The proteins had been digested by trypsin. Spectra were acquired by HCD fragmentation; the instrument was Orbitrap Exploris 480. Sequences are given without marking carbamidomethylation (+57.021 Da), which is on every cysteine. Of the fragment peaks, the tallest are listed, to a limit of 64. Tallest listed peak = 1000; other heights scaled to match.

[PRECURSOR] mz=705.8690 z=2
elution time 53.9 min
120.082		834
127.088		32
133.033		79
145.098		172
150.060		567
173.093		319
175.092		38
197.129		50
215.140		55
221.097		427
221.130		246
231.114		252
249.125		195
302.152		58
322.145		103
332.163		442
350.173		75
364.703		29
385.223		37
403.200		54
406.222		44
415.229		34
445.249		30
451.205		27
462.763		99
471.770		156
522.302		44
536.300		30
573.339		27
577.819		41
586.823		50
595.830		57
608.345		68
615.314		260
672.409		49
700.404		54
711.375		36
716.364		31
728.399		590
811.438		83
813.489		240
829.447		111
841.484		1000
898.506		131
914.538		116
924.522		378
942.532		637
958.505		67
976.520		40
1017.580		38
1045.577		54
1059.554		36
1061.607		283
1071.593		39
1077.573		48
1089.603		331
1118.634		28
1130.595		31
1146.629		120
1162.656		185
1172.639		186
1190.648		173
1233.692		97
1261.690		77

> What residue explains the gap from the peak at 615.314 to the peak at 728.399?
Observed 113.085, residue mass 113.084, matched to leucine or isoleucine (L/I).

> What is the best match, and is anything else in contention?
LDRTEIITFTAM
Probability correct: 0.99

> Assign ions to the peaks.
- b7, 841.484
- immonium F, 120.082
- b8, 942.532
- b6, 728.399
- y1, 150.060
- internal TFT-H2O, 332.163
- y2, 221.097
- b8-H2O, 924.522
- b9, 1089.603
- internal TA, 173.093
- a9, 1061.607
- b5, 615.314
- internal TF-H2O, 231.114
- internal TF-CO, 221.130
- a7, 813.489
- internal TF, 249.125
- b10-H2O, 1172.639
- a10, 1162.656
- b10, 1190.648
- internal TA-CO, 145.098
- b8^2, 471.770
- a8, 914.538
- y3, 322.145
- b8-H2O^2, 462.763
- a11, 1233.692
- b11, 1261.690
- internal TFT, 350.173
- b10^2, 595.830
- internal IT, 215.140
- a6, 700.404
- internal IT-H2O, 197.129
- b10-H2O^2, 586.823
- b9-H2O, 1071.593
- b3, 385.223
- b6-NH3, 711.375
- b9-H2O^2, 536.300
- b6^2, 364.703
- y4-H2O, 451.205

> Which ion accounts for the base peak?
Ion b7 is the peak at m/z 841.484: the first 7 residues (LDRTEII), charge 1+.

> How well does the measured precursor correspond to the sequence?
Error +0.7 ppm vs. calculated m/z 705.8685.

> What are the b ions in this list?
b3, b5, b6, b7, b8, b9, b10 and b11.

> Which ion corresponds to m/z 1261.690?
m/z: 1261.690 | Ion: b11 | Description: the first 11 residues (LDRTEIITFTA), charge 1+